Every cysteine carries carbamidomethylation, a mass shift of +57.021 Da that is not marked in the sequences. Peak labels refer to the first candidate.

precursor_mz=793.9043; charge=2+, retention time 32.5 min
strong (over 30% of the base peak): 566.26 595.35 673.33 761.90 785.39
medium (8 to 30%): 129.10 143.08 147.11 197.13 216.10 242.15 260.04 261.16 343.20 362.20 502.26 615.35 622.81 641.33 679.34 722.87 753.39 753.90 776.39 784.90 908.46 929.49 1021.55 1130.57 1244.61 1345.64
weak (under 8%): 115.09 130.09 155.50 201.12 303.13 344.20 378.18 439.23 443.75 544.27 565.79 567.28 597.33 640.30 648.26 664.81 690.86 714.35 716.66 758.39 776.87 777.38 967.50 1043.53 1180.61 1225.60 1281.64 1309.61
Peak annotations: y1 +K = 147.11; y2 +N = 261.16; y3 +T = 362.20; y5 +GM[Oxidation] = 566.26; y6 +I = 679.34; y8 +HI = 929.49; y9 +N = 1043.53; y10 +S = 1130.57; y10^2 = 565.79; y11 +N = 1244.61; y11^2 = 622.81; y12 +T = 1345.64; y12^2 = 673.33; y13^2 +V = 722.87; y14^2 +A = 758.39; b2 +AA = 143.08; b3 +V = 242.15; b4 +T = 343.20; b6 +NS = 544.27; b9 +NHI = 908.46; b10 +I = 1021.55; b12 +GM[Oxidation] = 1225.60; y1-H2O = 129.10; y1-NH3 = 130.09; y3-H2O = 344.20; y6-CH4SO = 615.35; y11-CH4SO = 1180.61; y12-CH4SO^2 = 641.33; y12-NH3^2 = 664.81; y13-NH3^2 = 714.35; b5-H2O = 439.23; b7-H2O = 640.30; b10-H2O^2 = 502.26; b13-NH3 = 1309.61; a2 = 115.09; parent-CH4SO^2 = 761.90; parent-H2O^2 = 784.90; parent-NH3^2 = 785.39; internal VT = 201.12; internal TN = 216.10; internal TNS = 303.13
Candidate peptides:
- AAVTNSNHIIGM[Oxidation]TNK (confidence 99%)
Precursor mass error: +3.7 ppm
Intensity explained: 80%
Bonds covered: 12 of 14
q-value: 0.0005
Taxon: Pristionchus pacificus
Measured neutral mass: 1585.794 Da
Order taken from the database: H8-I9, G11-M12

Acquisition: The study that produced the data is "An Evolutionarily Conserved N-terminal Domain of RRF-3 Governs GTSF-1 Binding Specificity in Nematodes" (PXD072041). The study covers Caenorhabditis briggsae and Pristionchus pacificus. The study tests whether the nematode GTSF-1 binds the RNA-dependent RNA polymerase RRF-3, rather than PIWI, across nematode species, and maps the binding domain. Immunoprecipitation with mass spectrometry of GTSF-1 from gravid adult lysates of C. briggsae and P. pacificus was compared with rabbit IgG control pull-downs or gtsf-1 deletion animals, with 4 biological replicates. The sample: material: whole animals (gravid adults); genotype: wild type; treatment: IgG control (rabbit IgG); time: adult; extract: immunoprecipitation. Digestion was done with trypsin. The instrument was Q Exactive Plus, and the fragmentation method was HCD.